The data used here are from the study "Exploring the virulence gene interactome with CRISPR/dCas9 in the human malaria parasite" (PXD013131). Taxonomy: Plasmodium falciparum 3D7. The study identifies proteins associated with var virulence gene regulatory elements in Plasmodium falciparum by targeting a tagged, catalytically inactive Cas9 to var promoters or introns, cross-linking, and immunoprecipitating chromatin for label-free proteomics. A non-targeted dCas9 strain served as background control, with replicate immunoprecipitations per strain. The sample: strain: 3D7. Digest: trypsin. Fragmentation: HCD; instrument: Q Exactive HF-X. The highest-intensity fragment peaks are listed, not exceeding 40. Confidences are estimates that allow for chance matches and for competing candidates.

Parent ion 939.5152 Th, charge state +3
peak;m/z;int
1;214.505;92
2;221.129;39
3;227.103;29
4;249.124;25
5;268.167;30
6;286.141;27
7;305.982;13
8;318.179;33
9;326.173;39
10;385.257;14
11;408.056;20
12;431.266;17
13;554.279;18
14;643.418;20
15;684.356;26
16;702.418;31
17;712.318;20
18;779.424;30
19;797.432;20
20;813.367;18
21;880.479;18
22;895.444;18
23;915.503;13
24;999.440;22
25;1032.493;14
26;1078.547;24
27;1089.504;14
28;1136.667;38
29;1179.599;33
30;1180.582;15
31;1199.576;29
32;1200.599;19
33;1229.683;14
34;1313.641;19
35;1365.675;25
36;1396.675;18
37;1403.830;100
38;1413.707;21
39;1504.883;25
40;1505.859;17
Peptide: TEKPEVIDASELTPAVTTYKLVINGK
Confidence in the match: 90%
Mods: none
Molecular formula: C126H210N30O42
Explained intensity: 53%
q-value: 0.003
Species: Streptococcus sp.
Peptide ends: one end was not made by the enzyme
Peak annotations: y13 = 1403.830, PEV internal = 326.173, y10 = 1136.667, y3 = 318.179, y13 2+ = 702.418, PAV internal = 268.167, b7-H2O = 779.424, PE internal = 227.103, b11 = 1199.576, b6 = 684.356, y14 = 1504.883, b20-H2O 2+ = 1078.547, b13 = 1413.707, b7 = 797.432, y6 = 643.418, b8-NH3 = 895.444, b13-NH3 = 1396.675, y4 = 431.266, y23 2+ = 1229.683